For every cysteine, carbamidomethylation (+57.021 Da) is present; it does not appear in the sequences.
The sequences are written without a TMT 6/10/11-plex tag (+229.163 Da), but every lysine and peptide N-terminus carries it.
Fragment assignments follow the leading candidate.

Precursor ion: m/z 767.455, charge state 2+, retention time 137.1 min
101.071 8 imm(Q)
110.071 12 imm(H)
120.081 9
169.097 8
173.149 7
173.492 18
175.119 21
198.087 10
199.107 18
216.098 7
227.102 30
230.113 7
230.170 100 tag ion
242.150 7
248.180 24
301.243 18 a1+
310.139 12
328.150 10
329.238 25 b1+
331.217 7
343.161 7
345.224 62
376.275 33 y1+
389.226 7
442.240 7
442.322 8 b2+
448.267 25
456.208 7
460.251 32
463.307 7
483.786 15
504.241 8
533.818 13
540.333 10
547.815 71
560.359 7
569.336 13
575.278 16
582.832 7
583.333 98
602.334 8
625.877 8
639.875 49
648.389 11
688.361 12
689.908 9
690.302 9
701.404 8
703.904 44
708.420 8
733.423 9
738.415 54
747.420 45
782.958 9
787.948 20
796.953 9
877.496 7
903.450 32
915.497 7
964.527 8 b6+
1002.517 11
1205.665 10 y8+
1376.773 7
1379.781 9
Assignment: VIQHCPPPK
Conf.: low, 50%
Alternatives: SRRQAGGQSK with an M+1 precursor [very low, 10%]
The evidence is split between these peptides.
Precursor neutral mass: 1532.895 Da

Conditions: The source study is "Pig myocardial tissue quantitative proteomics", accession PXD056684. The specimen is from Sus scrofa domesticus. Myocardial proteins were digested with trypsin on 30K filters and labelled with TMT10plex. Peptides were separated on a 50 cm C18 nano-column with a 300 min gradient and analysed on an Orbitrap Fusion by DDA with HCD fragmentation. Conditions of this sample: strain: Large White; material: myocardial tissue. Protein cleavage by trypsin. Instrument: Orbitrap Fusion (fragmentation by HCD).